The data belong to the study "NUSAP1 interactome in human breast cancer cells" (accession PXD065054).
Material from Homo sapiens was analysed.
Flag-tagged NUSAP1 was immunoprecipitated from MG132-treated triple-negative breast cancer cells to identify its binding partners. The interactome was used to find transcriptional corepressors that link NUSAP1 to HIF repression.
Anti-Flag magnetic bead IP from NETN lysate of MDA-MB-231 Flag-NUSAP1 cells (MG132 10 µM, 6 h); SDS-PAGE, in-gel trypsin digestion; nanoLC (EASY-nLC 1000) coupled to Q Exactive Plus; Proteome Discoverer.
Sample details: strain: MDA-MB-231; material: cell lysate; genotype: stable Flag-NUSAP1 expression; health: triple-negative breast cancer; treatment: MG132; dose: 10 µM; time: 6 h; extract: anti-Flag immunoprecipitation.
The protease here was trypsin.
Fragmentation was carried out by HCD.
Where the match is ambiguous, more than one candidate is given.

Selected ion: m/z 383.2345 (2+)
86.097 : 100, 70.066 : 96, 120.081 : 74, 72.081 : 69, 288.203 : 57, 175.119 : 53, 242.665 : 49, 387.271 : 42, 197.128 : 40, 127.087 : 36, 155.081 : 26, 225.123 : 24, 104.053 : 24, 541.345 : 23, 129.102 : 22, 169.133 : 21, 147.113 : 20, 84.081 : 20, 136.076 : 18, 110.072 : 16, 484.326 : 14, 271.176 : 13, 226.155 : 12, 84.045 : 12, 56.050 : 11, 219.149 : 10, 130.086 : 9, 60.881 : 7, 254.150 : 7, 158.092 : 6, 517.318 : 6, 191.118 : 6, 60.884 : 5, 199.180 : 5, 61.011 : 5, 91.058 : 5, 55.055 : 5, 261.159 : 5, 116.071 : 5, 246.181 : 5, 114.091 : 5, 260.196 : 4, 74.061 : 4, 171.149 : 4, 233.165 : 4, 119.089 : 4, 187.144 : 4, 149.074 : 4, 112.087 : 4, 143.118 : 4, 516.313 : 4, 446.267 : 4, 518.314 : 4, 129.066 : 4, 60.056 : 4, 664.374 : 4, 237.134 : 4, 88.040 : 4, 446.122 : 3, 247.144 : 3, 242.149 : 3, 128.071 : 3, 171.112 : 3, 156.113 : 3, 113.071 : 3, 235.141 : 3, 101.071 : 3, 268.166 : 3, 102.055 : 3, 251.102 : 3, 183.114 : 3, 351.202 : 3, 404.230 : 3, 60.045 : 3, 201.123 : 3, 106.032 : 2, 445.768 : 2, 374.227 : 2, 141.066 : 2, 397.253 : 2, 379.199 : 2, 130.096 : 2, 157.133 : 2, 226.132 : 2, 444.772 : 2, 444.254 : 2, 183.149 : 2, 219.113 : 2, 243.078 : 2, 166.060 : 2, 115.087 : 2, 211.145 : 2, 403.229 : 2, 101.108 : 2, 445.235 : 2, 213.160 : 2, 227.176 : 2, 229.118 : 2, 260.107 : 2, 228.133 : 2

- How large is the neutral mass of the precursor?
  That works out to 764.454 Da: (m/z − 1.00728) × 2.

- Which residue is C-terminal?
  R = arginine.

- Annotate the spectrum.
  175.119 y1 +R | 288.203 y2 +L | 387.271 y3 +V | 484.326 y4 +P | 242.665 y4(2+) | 541.345 y5 +G | 271.176 y5(2+) | 225.123 b2 +[Gln->pyro-Glu]-QL | 379.199 b4 +GP | 158.092 y1-NH3 | 84.045 a1 | 197.128 a2 | 254.150 a3 | 351.202 a4 | 374.227 prec-H2O(2+) | 127.087 int GP-CO | 143.118 int LG-CO | 155.081 int GP | 171.112 int LG | 213.160 int VL | 268.166 int LGP | 70.066 immonium P | 72.081 immonium V | 86.097 immonium L/I | 101.071 immonium Q | 112.087 immonium R-NH3

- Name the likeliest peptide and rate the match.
    [Gln->pyro-Glu]-QLGPVLR (95%)

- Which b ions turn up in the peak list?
  b2 and b4.

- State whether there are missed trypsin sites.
  Missed cleavages: none.